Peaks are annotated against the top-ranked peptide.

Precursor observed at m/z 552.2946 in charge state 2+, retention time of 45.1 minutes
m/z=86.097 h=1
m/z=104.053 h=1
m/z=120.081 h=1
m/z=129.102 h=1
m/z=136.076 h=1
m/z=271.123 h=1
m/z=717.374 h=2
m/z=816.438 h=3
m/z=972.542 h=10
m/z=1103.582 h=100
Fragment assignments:
m/z 717.374: y7
m/z 816.438: y8 +V
m/z 972.542: y9 +R
m/z 271.123: b2-17
m/z 1103.582: precursor
m/z 104.053: immonium M
Best candidate: MRVGPVRSAM, good
Modified residues: none; Cleavages seen: 3 of 9; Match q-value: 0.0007; Protein match: Tribbles homolog 1 (TRIB1, Q96RU8); Position in protein: 1-10; Protein's organism: Homo sapiens; Precursor neutral mass: 1102.575 Da

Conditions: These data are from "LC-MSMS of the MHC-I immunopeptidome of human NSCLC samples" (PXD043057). In terms of species, the sample is from Homo sapiens. Sample details: material: lung tumor tissue; clinical group: non-small cell lung carcinoma; extract: MHC class I immunoprecipitation (W6/32), eluted peptides. Measurement was carried out with no protease digestion. Instrument of acquisition: orbitrap.